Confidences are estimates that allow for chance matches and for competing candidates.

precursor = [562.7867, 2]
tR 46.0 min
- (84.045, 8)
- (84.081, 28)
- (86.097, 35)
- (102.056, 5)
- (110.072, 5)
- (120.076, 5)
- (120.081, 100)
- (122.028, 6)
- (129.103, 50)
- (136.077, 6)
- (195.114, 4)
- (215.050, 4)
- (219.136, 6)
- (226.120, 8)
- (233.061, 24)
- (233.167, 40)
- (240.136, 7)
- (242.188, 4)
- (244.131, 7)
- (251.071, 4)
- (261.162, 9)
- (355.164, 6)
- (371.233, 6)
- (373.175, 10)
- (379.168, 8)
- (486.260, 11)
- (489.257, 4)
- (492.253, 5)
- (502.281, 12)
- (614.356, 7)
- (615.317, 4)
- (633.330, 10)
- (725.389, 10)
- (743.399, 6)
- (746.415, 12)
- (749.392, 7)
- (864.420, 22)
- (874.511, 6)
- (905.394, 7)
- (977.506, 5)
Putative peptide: FLDKELKEC
P(correct): 0.99
Runners-up: none
Theoretical neutral mass: 1123.5583 Da | Matched intensity: 76% | Bonds covered: 7 of 8 | From protein: Integrator complex subunit 9 (INTS9, Q9NV88)
Fragment matches: 84.045 Imm-E-18, 84.081 Imm-K-17, 86.097 Imm-L/I, 102.056 Imm-E, 120.081 Imm-F, 122.028 y1, 233.061 y2-18, 233.167 a2, 242.188 internal-LK, 244.131 b4-17^2, 251.071 y2, 261.162 b2, 355.164 internal-DKE-18, 371.233 internal-KEL, 373.175 internal-DKE, 379.168 y3, 486.260 internal-LDKE, 489.257 y8^2, 492.253 y4, 502.281 b8^2, 615.317 b5-18, 633.330 b5, 746.415 b6, 749.392 y6, 864.420 y7, 874.511 b7, 977.506 y8

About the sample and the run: The sample was obtained from Homo sapiens. Experimental condition: run type: fraction series; strain: SK-N-MC expressing HLA-A*02:01; material: cells; health: Ewing sarcoma; treatment: interferon gamma; dose: 100 IU/mL; time: 24 h; extract: HLA class I peptides (bb7.2 immunoprecipitation); fraction: 7. Protease: none. Spectra were recorded on Orbitrap Fusion using HCD fragmentation.